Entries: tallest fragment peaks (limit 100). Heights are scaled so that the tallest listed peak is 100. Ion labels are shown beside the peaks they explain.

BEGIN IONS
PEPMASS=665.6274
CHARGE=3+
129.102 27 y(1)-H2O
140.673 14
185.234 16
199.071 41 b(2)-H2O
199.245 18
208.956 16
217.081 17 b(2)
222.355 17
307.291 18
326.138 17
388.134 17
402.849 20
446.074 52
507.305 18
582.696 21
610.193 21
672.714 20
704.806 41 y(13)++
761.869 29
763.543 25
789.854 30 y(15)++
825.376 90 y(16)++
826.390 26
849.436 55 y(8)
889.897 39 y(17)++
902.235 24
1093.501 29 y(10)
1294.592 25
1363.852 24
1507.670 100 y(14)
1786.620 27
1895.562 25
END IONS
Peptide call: DTEAAVDAEDESAAEKSEK - 90%
Formula: C79H127N21O39
Monoisotopic mass: 1993.8600 Da
Precursor error: +0.2 ppm
Matched intensity: 49%
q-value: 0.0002
Stretches of unproven order: D1-T2, D7-E9, D10-E11, S12-K19

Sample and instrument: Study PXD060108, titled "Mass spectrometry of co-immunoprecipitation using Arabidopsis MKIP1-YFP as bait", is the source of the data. Species sampled: Arabidopsis thaliana. Conditions of this sample: strain: Col-0; extract: anti-YFP co-immunoprecipitate. The proteins were cleaved with trypsin. Tandem mass spectra were obtained on Q Exactive. Processing: isotope clusters collapsed and converted to charge 1; other peaks left as measured.